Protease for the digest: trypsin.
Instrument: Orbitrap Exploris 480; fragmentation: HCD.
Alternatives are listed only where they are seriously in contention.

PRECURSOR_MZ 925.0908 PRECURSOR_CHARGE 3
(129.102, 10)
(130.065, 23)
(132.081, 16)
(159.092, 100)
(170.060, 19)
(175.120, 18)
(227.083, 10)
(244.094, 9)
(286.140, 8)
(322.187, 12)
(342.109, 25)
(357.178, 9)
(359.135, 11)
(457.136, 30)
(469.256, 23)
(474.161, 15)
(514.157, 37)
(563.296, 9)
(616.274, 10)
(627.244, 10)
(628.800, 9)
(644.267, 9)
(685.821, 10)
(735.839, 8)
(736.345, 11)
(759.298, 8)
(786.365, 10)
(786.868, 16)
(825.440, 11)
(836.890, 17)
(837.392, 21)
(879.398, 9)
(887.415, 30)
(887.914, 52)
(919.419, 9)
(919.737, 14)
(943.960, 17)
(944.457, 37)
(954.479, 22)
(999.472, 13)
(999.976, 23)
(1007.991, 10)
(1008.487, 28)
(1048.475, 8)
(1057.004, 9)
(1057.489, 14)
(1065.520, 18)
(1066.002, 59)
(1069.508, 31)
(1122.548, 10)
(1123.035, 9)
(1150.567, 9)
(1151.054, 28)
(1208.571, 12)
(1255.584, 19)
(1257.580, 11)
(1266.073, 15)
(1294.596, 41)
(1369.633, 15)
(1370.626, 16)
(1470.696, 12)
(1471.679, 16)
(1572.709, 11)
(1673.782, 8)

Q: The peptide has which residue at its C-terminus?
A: Arginine [R].

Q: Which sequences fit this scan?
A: WGDDGLDQLTTTTNWDENNKFFR - 99%

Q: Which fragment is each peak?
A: 159.09 = immonium W, 887.91 = y14++ isotope, 944.46 = y15++ isotope, 1069.51 = y8, 887.42 = y14++, 469.26 = y3, 999.98 = y16-NH3++ isotope, 954.48 = y7, 837.39 = y13++ isotope, 1255.58 = y9, 175.12 = y1, 943.96 = y15++, 836.89 = y13++, 786.87 = y12++ isotope, 1370.63 = y10 isotope, 474.16 = b4, 1369.63 = y10, 999.47 = y16-NH3++, 1470.70 = y11, 322.19 = y2, 825.44 = y6, 359.14 = b3, 736.35 = y11++ isotope, 616.27 = a6, 1007.99 = y16++, 786.37 = y12++, 644.27 = b6, 919.42 = precursor-NH3+++, 357.18 = internal LDQ, 1150.57 = y19++, 735.84 = y11++, 759.30 = b7, 286.14 = internal DGL